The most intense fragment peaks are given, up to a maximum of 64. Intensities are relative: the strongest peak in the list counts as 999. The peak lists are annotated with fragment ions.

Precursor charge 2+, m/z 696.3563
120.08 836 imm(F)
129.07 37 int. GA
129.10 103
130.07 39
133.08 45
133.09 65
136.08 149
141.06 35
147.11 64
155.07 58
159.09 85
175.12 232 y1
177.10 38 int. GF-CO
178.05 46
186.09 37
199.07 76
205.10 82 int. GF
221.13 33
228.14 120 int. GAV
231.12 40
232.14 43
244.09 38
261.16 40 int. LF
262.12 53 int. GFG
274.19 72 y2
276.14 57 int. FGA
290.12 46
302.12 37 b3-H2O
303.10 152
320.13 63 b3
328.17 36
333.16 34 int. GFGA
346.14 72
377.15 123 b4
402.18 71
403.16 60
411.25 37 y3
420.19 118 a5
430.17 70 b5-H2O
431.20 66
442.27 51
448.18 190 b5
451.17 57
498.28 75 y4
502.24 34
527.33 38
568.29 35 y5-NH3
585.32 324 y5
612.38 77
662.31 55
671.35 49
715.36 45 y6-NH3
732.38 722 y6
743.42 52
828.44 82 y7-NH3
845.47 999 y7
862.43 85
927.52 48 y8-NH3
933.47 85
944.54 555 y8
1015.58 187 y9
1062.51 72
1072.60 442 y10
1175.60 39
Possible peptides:
- DGFGAVLFSSHVR, 0.99
Chemical formula: C63H94N18O18
Error: -0.9 ppm
Bonds covered: 10 of 12
Protein match: Unconventional myosin-Ig (MYO1G, B0I1T2)
Precursor neutral mass: 1390.698 Da

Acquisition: The sample material stems from Homo sapiens. Experimental condition: strain: Jurkat clone E6-1; material: cells; medium: RPMI-1640 with 10% FBS. Proteins were proteolysed with trypsin. MS instrument: Q Exactive. These are deconvoluted peaks, so an ion of higher charge, the precursor included, can appear at its 1+ m/z.